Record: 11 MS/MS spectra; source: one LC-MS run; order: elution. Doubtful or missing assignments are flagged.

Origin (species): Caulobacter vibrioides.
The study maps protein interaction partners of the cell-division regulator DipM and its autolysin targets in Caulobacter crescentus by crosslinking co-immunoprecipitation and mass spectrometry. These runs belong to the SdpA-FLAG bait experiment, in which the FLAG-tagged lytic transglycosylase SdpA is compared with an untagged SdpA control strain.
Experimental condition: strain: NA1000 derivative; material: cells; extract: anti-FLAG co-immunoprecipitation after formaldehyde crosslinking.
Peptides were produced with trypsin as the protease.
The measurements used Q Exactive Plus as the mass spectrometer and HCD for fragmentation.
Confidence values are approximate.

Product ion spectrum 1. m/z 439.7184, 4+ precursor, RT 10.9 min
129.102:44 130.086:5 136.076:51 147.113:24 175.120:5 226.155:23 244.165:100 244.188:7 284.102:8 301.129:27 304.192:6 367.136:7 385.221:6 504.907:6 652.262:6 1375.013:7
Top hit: YHKPTGLM[Oxidation]TTHNDPK [uncertain, 60%]; or anything else [uncertain, 40%]
Precursor neutral mass: 1754.844 Da
Labelled peaks:
y1 +K	147.113
y2 +P	244.165
b2 +YH	301.129
b13+++	504.907
y1-H2O	129.102
y1-NH3	130.086
y2-H2O	226.155
internal HND	367.136
imm. Y	136.076

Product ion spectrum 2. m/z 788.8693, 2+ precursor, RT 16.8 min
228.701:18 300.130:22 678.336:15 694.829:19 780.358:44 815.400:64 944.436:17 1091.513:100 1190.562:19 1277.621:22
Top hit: NGQSVFEHEATTTR [probable, 90%]
Elemental formula: C65H101N21O25
Theoretical neutral mass: 1575.7277 Da
Matched intensity: 95%
Cleavages seen: 6 of 13
Precursor neutral mass: 1575.724 Da
Labelled peaks:
y6	678.336
y7 +H	815.400
y8 +E	944.436
y9 +F	1091.513
y10 +V	1190.562
y11 +S	1277.621
b3 +NGQ	300.130
y12-NH3++	694.829
precursor-NH3++	780.358

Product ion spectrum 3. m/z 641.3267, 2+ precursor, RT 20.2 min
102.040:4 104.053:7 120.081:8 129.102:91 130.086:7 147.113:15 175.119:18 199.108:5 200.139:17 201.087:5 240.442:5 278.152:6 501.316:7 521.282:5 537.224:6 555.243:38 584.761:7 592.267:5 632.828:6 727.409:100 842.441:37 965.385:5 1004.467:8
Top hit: [Gln->pyro-Glu]-QEAKDPEALAAR [probable, 90%]
Elemental formula: C54H88N16O20
Theoretical neutral mass: 1280.6361 Da
Matched intensity: 57%
Cleavages seen: 5 of 11
Precursor neutral mass: 1280.639 Da
Labelled peaks:
y1 +R	175.119
y5	501.316
y7 +PE	727.409
y8 +D	842.441
y10++ +AK	521.282
b5	555.243
b5-H2O	537.224
internal AK	200.139
internal EA	201.087

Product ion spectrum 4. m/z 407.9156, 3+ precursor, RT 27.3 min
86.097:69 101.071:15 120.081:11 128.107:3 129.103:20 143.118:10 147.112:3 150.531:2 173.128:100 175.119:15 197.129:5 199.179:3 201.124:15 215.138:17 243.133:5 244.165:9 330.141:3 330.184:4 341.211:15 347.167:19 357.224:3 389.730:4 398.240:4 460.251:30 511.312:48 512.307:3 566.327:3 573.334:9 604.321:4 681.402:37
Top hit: TVSLRVPAGPPK [probable, 90%]
Elemental formula: C55H96N16O15
Theoretical neutral mass: 1220.7241 Da
Matched intensity: 60%
Cleavages seen: 5 of 11
Precursor neutral mass: 1220.725 Da
Labelled peaks:
y1 +K	147.112
y2 +P	244.165
y4 +GP	398.240
y6 +PA	566.327
y10++	511.312
y10+++	341.211
b2 +TV	201.124
y1-H2O	129.103
a2	173.128
internal VP	197.129
internal SLR	357.224
imm. L/I	86.097

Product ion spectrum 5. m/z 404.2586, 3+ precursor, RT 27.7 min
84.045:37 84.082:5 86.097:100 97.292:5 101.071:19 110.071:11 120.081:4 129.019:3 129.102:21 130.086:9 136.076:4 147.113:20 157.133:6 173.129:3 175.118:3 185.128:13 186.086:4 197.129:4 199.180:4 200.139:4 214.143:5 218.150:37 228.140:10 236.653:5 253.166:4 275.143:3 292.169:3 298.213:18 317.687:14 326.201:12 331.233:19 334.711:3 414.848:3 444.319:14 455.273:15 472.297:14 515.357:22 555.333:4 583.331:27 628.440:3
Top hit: LRGQQLALIAK [secure, 99%]
Elemental formula: C54H99N17O14
Theoretical neutral mass: 1209.7557 Da
Matched intensity: 81%
Cleavages seen: 7 of 10
Precursor neutral mass: 1209.754 Da
Labelled peaks:
y1 +K	147.113
y2 +A	218.150
y3 +I	331.233
y4 +L	444.319
y5 +A	515.357
y6 +L	628.440
b4	455.273
b4++	228.140
b5 +Q	583.331
b5++	292.169
y1-H2O	129.102
y1-NH3	130.086
y2-H2O	200.139
b2-NH3	253.166
a5	555.333
internal LA-CO	157.133
internal LA	185.128
internal GQ	186.086
internal LAL	298.213
imm. Q-NH3	84.045
imm. K-NH3	84.082
imm. L/I	86.097
imm. Q	101.071

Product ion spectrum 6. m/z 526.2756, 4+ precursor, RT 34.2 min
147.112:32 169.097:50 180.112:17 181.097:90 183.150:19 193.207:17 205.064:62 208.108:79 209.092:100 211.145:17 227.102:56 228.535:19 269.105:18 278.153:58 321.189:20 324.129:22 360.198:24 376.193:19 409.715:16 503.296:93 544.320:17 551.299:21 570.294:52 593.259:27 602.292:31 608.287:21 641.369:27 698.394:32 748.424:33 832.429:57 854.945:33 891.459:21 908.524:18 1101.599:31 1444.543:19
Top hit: QPPAPEIMHPLVAKGEEMK [probable, 90%]
Elemental formula: C93H152N24O27S2
Theoretical neutral mass: 2101.0700 Da
Matched intensity: 41%
Cleavages seen: 6 of 18
Precursor neutral mass: 2101.073 Da
Labelled peaks:
y1 +K	147.112
y2 +M	278.153
y5 +GEE	593.259
y8 +VAK	891.459
y10 +PL	1101.599
y10++	551.299
y15++	854.945
y15+++	570.294
b2-H2O	208.108
b2-NH3	209.092
b4-H2O	376.193
b6-H2O	602.292
internal PEIMH	608.287
Probable second peptide in the scan: AGSATPSPPIGPALGQR (3+, m/z 526.29): y3 360.198, y5 544.320, y6 641.369, y7 698.394, y9 908.524

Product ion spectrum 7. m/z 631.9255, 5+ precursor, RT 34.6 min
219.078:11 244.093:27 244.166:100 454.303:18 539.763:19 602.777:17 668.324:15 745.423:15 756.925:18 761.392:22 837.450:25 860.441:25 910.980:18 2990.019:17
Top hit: DQC[Carbamidomethyl]AKPHQGLSLFYTDRENIEAKPIPK [uncertain, 60%]; or anything else [uncertain, 40%]
Precursor neutral mass: 3154.591 Da
Labelled peaks:
y2 +PK	244.166
y4 +PI	454.303
y14++	837.450
y15++ +F	910.980
b2 +DQ	244.093
b12++	668.324
b11-H2O++	602.777

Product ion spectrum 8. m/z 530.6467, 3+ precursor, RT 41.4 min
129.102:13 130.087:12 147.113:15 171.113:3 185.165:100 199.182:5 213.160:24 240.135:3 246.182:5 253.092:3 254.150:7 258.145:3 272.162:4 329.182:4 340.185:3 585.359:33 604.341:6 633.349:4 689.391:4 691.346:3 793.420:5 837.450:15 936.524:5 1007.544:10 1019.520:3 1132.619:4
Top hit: VILGTVAVHDPELVK [secure, 99%]
Elemental formula: C73H124N18O21
Theoretical neutral mass: 1588.9188 Da
Matched intensity: 92%
Cleavages seen: 8 of 14
Precursor neutral mass: 1588.918 Da
Labelled peaks:
y1 +K	147.113
y2 +V	246.182
y5 +PEL	585.359
y7 +HD	837.450
y8 +V	936.524
y9 +A	1007.544
y11++ +TV	604.341
y13++ +LG	689.391
b2 +VI	213.160
y1-H2O	129.102
y1-NH3	130.087
a2	185.165
internal LG	171.113
internal GTV-H2O	240.135
internal HD	253.092
internal LGT-H2O	254.150
internal GTV	258.145
internal LGT	272.162
internal GTVA	329.182
internal PEL	340.185

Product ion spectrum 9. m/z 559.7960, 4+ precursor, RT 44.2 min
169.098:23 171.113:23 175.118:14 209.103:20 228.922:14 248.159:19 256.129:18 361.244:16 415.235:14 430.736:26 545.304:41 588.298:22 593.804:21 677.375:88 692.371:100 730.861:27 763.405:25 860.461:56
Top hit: HADLTSVVTHGGLDGVTSQLTK [probable, 90%]
Elemental formula: C95H158N28O34
Theoretical neutral mass: 2235.1495 Da
Matched intensity: 34%
Cleavages seen: 6 of 21
Precursor neutral mass: 2235.155 Da
Labelled peaks:
y2 +TK	248.159
y3 +L	361.244
y6 +TSQ	677.375
b2 +HA	209.103
b12++	588.298
b15++ +LDG	730.861

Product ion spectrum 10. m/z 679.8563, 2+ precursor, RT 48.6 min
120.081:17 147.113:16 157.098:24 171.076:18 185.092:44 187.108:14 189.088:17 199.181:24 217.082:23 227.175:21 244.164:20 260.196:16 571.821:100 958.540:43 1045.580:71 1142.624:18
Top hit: TDPSDLELEVLK [probable, 90%]
Elemental formula: C59H99N13O23
Theoretical neutral mass: 1357.6977 Da
Matched intensity: 77%
Cleavages seen: 5 of 11
Precursor neutral mass: 1357.698 Da
Labelled peaks:
y1 +K	147.113
y2 +L	260.196
y8	958.540
y9 +S	1045.580
y10 +P	1142.624
y10++	571.821
b2 +TD	217.082
a2	189.088
internal PS-CO	157.098
internal PS	185.092

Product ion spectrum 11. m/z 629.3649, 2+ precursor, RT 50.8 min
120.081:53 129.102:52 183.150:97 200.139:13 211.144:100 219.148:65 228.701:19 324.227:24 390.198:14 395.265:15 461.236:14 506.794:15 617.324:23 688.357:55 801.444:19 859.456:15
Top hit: FVPLLAGVAKDQ [probable, 90%]
Elemental formula: C59H96N14O16
Theoretical neutral mass: 1256.7129 Da
Matched intensity: 83%
Cleavages seen: 5 of 11
Precursor neutral mass: 1256.715 Da
Labelled peaks:
y3 +KDQ	390.198
y4 +A	461.236
y6 +GV	617.324
y7 +A	688.357
y8 +L	801.444
a2	219.148
internal PL-CO	183.150
internal AK	200.139
internal PL	211.144
internal PLL	324.227
internal PLLA	395.265
imm. F	120.081